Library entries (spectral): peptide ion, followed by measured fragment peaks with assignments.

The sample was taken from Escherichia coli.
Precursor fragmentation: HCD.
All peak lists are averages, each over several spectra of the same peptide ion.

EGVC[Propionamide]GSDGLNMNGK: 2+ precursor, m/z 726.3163
101.071 <4>
102.055 <5> [a1]
104.017 <31>
104.053 <2> [imm M]
110.071 <6>
113.006 <2>
120.081 <11>
127.050 <6>
129.048 <5>
129.102 <31> [y1-H2O]
130.032 <28>
130.086 <9> [y1-NH3]
136.076 <10>
141.066 <4>
143.118 <4> [int(GL-CO)]
147.059 <100>
147.113 <16> [y1]
157.133 <3>
159.076 <5> [a2]
169.061 <19> [b2-H2O]
169.097 <8>
171.113 <4> [int(GL)]
175.119 <11>
183.113 <5>
185.128 <4>
186.124 <4> [y2-H2O]
187.071 <56> [b2]
187.107 <12> [y2-NH3]
201.123 <11>
204.080 <2> [int(C[Propionamide]G-CO)]
204.134 <27> [y2]
215.139 <3>
226.118 <6>
228.134 <3> [int(LN)]
232.075 <8> [int(C[Propionamide]G)]
240.134 <25>
246.127 <6> [int(VC[Propionamide]-CO)]
250.118 <7>
256.129 <4>
258.144 <7> [a3]
268.129 <10> [b3-H2O]
274.122 <4> [int(VC[Propionamide])]
283.140 <6>
285.156 <4> [int(GLN)]
286.139 <11> [b3]
300.157 <3>
301.151 <13> [y3-NH3]
315.166 <5>
318.177 <32> [y3]
319.107 <8> [int(C[Propionamide]GS)]
337.150 <18>
355.161 <4>
394.171 <8>
414.179 <6>
432.189 <10> [y4-NH3]
434.133 <8> [int(C[Propionamide]GSD)]
442.175 <5> [b4-H2O]
449.217 <21> [y4]
529.208 <4>
531.222 <3>
546.233 <11> [y5-NH3]
563.260 <29> [y5]
574.743 <3> [y11-H2O(2+)]
575.240 <4> [y11-NH3(2+)]
583.749 <8> [y11(2+)]
586.227 <3> [b6-H2O]
676.344 <6> [y6]
716.344 <7> [y7-NH3]
733.366 <30> [y7]
831.361 <4> [y8-NH3]
848.392 <17> [y8]
918.398 <4> [y9-NH3]
935.424 <18> [y9]
944.465 <11>
974.434 <7> [y10-H2O]
975.421 <11> [y10-NH3]
992.445 <51> [y10]
1046.454 <12>
1149.464 <7> [y11-NH3]
1166.492 <25> [y11]
Match confidence: 0.99

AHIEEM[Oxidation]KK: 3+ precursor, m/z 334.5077
100.989 <21>
101.071 <4>
102.055 <25> [imm E]
104.053 <2> [imm M]
110.072 <59> [imm H]
120.081 <12>
127.087 <2>
128.071 <2>
129.103 <62> [y1-H2O]
130.050 <4>
130.087 <25> [y1-NH3]
136.076 <10>
136.087 <17>
138.066 <3>
141.066 <9>
147.113 <45> [y1]
148.087 <2>
155.082 <4>
157.134 <10>
158.092 <4>
159.077 <10>
163.098 <4>
164.082 <4>
166.062 <20>
171.113 <7>
173.128 <6>
175.119 <25>
176.990 <63>
179.626 <32> [y3-CH4SO(2+)]
181.109 <30> [a2]
187.071 <3>
192.077 <37>
195.076 <7>
201.124 <3>
209.104 <100> [b2]
211.626 <21> [y3(2+)]
212.121 <5>
212.141 <8>
215.139 <15>
223.156 <19>
226.629 <3>
230.150 <3>
235.143 <13>
241.081 <4>
243.135 <9>
251.069 <5>
251.151 <19>
254.994 <10>
257.196 <3> [y2-H2O]
258.181 <4> [y2-NH3]
262.141 <4>
267.142 <5> [y4-H2O(2+)]
271.812 <3>
275.208 <12> [y2]
277.489 <8>
283.493 <23>
283.823 <8>
289.496 <68>
290.658 <3>
291.836 <1>
294.146 <3>
299.664 <9>
301.165 <6>
304.826 <11>
307.171 <14>
310.829 <48> [y7(3+)]
313.177 <45> [p-CH4SO(3+)]
322.189 <30> [b3]
322.830 <2>
331.663 <6> [y5-H2O(2+)]
341.181 <2>
358.246 <11> [y3-CH4SO]
360.688 <5>
362.182 <7> [int(HIE-H2O)]
365.212 <12> [y6-CH4SO(2+)]
369.693 <6>
379.200 <3>
380.194 <8> [int(HIE)]
397.211 <18> [y6(2+)]
401.695 <11>
405.214 <7> [y3-NH3]
408.187 <4>
410.214 <23>
422.244 <7> [y3]
433.743 <19> [y7-CH4SO(2+)]
442.716 <5>
451.231 <16> [b4]
465.741 <17> [y7(2+)]
469.277 <6>
487.289 <11> [y4-CH4SO]
488.234 <2>
509.237 <8> [int(HIEE)]
533.274 <5> [y4-H2O]
551.286 <9> [y4]
580.273 <6> [b5]
598.321 <9>
616.331 <19> [y5-CH4SO]
662.318 <8> [y5-H2O]
665.316 <3>
680.331 <21> [y5]
Match confidence: 0.99

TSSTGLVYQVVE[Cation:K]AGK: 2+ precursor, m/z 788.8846
101.071 <35> [imm Q]
102.055 <22>
110.071 <85>
112.088 <12>
116.071 <20>
120.081 <73>
129.067 <18>
129.102 <69> [y1-H2O]
130.087 <36> [y1-NH3]
136.076 <88> [imm Y]
143.082 <16>
143.118 <22>
145.098 <20>
147.113 <62> [y1]
155.082 <13>
157.134 <14>
158.093 <15>
159.077 <16>
161.092 <36> [a2]
169.098 <13>
169.135 <15>
171.077 <25> [b2-H2O]
171.114 <19>
173.092 <43>
173.128 <38>
175.119 <98>
183.150 <13>
185.129 <19>
185.166 <13>
187.108 <51> [y2-NH3]
187.145 <13>
189.088 <22> [b2]
197.129 <21>
199.182 <13>
200.141 <12>
201.123 <30>
204.135 <25> [y2]
209.104 <13>
215.104 <18>
215.139 <36>
216.099 <12>
217.083 <12>
229.120 <15>
230.078 <20>
243.136 <15>
244.094 <14>
258.110 <18> [b3-H2O]
302.136 <36>
452.197 <13>
474.213 <20>
501.733 <60>
514.743 <12>
515.245 <20>
523.745 <94>
536.755 <15>
537.751 <13>
542.265 <16>
551.268 <38>
564.277 <16>
564.775 <19>
565.270 <23>
573.280 <63>
587.279 <31>
600.794 <19> [y11(2+)]
601.287 <15> [y11(2+) M+1]
607.776 <18>
615.788 <45>
620.789 <16>
629.304 <21>
629.786 <39>
637.800 <50>
643.296 <16>
651.314 <20> [y12(2+)]
651.797 <57>
665.305 <29>
672.833 <20>
674.310 <18>
678.817 <14>
680.810 <23>
684.810 <13>
685.314 <13>
693.818 <25>
694.843 <14> [y13(2+)]
702.819 <85>
715.826 <28>
716.331 <31>
724.833 <100>
742.864 <15>
744.854 <28>
751.871 <16>
757.864 <28>
766.869 <56>
773.878 <17>
779.879 <34> [p-H2O(2+)]
931.427 <20> [y8]
1030.511 <12> [y9]
1143.586 <14> [y10]
1200.593 <24> [y11]
1257.633 <14>
1344.651 <22>
Match confidence: 0.99